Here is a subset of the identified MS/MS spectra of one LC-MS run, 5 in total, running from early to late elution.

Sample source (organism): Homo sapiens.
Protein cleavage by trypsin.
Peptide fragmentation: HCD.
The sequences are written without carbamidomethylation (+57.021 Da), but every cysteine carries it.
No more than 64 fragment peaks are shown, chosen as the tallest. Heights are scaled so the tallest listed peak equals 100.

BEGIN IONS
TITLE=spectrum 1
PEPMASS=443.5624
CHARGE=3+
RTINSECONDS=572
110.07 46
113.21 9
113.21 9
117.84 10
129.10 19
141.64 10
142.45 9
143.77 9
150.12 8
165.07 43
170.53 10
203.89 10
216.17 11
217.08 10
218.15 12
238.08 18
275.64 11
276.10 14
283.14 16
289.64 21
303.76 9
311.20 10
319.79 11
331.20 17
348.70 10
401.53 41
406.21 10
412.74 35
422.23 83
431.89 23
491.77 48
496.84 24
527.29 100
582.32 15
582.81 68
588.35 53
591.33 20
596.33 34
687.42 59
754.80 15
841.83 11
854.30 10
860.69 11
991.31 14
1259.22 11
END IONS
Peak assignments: y10^2+ at 527.29, parent-CH4SO^3+ at 422.23, y11-NH3^2+ at 582.81, y6 at 687.42, y5 at 588.35, y9^2+ at 491.77, H immonium at 110.07, y7^2+ at 412.74, y11^2+ at 591.33, y1-H2O at 129.10, y3 at 331.20, b3-CH4SO at 283.14, y11-H2O^2+ at 582.32, b2 at 276.10
Candidate sequences:
- M(+15.99)QASAHVTRPSK 99%
Modified residues: oxidation on M1 | Formula: C54H93N19O18S | Calculated mass: 1327.6667 Da | Error: -1.0 ppm | Cleavages seen: 7 of 11 | Order not fixed by the main ion series: S4-A5, T8-R9, P10-K12

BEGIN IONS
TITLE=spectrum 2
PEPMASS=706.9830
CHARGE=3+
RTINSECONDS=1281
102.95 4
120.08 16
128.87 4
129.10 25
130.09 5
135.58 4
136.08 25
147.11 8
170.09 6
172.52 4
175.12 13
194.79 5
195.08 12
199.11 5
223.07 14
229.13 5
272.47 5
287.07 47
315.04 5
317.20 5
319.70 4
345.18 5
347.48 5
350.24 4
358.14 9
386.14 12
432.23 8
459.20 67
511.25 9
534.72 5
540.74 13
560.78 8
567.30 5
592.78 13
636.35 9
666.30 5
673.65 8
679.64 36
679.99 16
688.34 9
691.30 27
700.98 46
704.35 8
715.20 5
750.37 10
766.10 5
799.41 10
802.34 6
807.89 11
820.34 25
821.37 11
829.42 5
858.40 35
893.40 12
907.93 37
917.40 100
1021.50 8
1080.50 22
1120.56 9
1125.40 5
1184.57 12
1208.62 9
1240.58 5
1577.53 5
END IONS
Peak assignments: y8 at 917.40, y8^2+ at 459.20, b2-H2O at 287.07, parent-H2O^3+ at 700.98, y15^2+ at 907.93, y14^2+ at 858.40, y6 at 691.30, Y immonium at 136.08, y7 at 820.34, y9^2+ at 540.74, y1 at 175.12, b9-H2O^2+ at 592.78, b3-H2O at 386.14, b8-H2O^2+ at 511.25, y3 at 432.23, y7-H2O at 802.34, int. TDK at 345.18
Candidate sequences:
- (+42.01)-M(+15.99)DVTDKYKYPEGSDQER 99%
Modified residues: acetylation on the N-terminus and oxidation on M1 | Formula: C89H135N23O35S | Calculated mass: 2117.9212 Da | Error: +2.8 ppm | Cleavages seen: 8 of 16 | Order not fixed by the main ion series: M1-D2, T4-K8, G12-D14, Q15-E16

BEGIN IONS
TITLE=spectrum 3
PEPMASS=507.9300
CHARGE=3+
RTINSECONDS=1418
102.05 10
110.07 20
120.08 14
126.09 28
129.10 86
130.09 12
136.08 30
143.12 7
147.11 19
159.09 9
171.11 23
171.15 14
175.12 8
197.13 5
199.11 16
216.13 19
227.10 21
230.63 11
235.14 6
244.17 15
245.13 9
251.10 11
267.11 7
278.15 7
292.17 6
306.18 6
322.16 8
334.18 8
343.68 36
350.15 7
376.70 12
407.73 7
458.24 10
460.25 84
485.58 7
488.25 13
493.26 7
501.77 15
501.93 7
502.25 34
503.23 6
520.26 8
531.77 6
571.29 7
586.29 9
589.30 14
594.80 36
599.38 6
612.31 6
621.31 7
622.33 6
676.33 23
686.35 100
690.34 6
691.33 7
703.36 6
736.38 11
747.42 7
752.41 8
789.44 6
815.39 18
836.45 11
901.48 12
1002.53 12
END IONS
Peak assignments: y6 at 686.35, y4 at 460.25, y10^2+ at 594.80, y6^2+ at 343.68, parent-NH3^3+ at 502.25, Y immonium at 136.08, y11^2+ at 676.33, b1 at 171.11, int. PE at 227.10, int. SK at 216.13, int. PE-CO at 199.11, y9^2+ at 501.77, y5 at 589.30, y8 at 901.48, y9 at 1002.53, y4^2+ at 230.63, b7-H2O^2+ at 458.24, E immonium at 102.05, W immonium at 159.09, y10-NH3^2+ at 586.29, int. YW-CO at 322.16, b2 at 334.18, y1 at 175.12, b3 at 520.26, a1 at 143.12, b4 at 621.31, y9-NH3^2+ at 493.26, parent-H2O^3+ at 501.93, int. YW at 350.15, y5-H2O at 571.29, y7^2+ at 407.73, a2 at 306.18, b5-H2O at 690.34, b3-NH3 at 503.23, b8^2+ at 531.77
Candidate sequences:
- (+42.01)-KYWTSKPEPSTR 99%
Modified residues: acetylation on the N-terminus | Formula: C69H104N18O21 | Calculated mass: 1520.7623 Da | Error: +3.8 ppm | Cleavages seen: 9 of 11 | Order not fixed by the main ion series: P9-T11

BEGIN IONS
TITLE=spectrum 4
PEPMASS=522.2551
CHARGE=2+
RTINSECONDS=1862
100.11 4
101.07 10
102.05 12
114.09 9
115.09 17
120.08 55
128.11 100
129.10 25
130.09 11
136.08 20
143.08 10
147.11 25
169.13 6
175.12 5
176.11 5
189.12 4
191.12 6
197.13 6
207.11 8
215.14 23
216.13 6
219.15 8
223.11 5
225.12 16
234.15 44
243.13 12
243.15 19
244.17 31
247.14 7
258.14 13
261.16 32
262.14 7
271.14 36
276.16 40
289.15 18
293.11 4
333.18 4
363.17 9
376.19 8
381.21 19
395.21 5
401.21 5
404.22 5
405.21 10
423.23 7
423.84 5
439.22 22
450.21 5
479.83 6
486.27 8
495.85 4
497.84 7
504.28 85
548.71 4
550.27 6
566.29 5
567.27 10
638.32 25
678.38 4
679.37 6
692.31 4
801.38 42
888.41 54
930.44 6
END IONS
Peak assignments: a1 at 128.11, y7 at 888.41, y6 at 801.38, y2 at 276.16, y1 at 147.11, y1-H2O at 129.10, y5 at 638.32, a2 at 215.14, y3 at 439.22, Y immonium at 136.08, b2-H2O at 225.12, y2-H2O at 258.14, b2 at 243.13, E immonium at 102.05, y1-NH3 at 130.09, y4 at 567.27, Q immonium at 101.07, int. YAQ at 363.17
Candidate sequences:
- (+42.01)-ISYAQYEK 99%
Modified residues: acetylation on the N-terminus | Formula: C48H70N10O16 | Calculated mass: 1042.4971 Da | Error: -1.4 ppm | Cleavages seen: 7 of 7 | Order not fixed by the main ion series: none

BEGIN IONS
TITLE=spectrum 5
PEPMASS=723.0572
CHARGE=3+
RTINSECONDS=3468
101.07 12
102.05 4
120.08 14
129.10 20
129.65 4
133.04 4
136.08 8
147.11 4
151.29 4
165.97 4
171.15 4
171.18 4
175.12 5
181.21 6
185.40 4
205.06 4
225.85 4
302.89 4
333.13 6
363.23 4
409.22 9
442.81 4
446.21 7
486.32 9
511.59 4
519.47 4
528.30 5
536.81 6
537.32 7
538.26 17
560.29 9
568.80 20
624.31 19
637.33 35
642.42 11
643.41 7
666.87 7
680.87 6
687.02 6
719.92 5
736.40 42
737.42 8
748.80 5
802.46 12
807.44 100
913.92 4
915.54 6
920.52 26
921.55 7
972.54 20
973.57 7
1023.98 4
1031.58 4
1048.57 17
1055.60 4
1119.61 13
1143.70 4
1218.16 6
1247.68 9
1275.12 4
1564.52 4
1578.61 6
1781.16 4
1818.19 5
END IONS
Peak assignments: y7 at 807.44, y6 at 736.40, y5 at 637.33, y8 at 920.52, b9 at 972.54, b11^2+ at 624.31, y9 at 1048.57, y4 at 538.26, F immonium at 120.08, Q immonium at 101.07, y3 at 409.22, b10^2+ at 560.29, b12^2+ at 680.87, y1 at 175.12, C(cam) immonium at 133.04, int. GM(+15.99) at 205.06, E immonium at 102.05
Candidate sequences:
- KPFLGVCLGM(+15.99)QLAVVEFSR 90%
Modified residues: oxidation on M10 | Formula: C98H159N25O26S2 | Calculated mass: 2166.1330 Da | Error: +7.8 ppm | Cleavages seen: 9 of 18 | Order not fixed by the main ion series: K1-G9, F17-S18